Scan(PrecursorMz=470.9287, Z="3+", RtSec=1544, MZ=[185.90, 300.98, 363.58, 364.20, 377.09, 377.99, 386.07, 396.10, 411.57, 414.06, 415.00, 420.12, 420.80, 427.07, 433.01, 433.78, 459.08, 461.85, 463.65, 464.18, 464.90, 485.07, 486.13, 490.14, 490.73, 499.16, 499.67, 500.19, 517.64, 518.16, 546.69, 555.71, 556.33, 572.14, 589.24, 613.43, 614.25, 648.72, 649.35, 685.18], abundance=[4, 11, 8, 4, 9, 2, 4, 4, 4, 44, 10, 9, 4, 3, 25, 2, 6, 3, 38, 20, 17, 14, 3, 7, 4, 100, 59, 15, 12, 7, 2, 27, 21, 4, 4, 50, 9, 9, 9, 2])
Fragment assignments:
300.98: b4
377.09: y3
377.99: y3 isotope
396.10: b5-H2O
414.06: b5
415.00: b5 isotope
433.01: y11^3
499.16: y8^2
517.64: b10^2
555.71: y9^2
649.35: y11^2
First choice: GGSVIKYSKNTTR
Reliability: 90%
Runners-up: none
PTMs: none | Mass error: +1.1 ppm | Cleavages seen: 4 of 12 | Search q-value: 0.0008 | Protein match: Serine/threonine-protein kinase Nek3 (NEK3, P51956) | Observed mass: 1409.764 Da

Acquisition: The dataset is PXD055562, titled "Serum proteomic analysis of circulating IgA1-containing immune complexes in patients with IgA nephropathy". Organism(s): Homo sapiens. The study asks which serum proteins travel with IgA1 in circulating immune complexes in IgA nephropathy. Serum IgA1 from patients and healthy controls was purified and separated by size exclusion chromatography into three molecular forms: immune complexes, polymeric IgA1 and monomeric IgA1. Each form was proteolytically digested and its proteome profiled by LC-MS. Enzyme used for proteolysis: trypsin. MS used: LTQ Orbitrap Velos. Fragment tolerance: 0.5 m/z.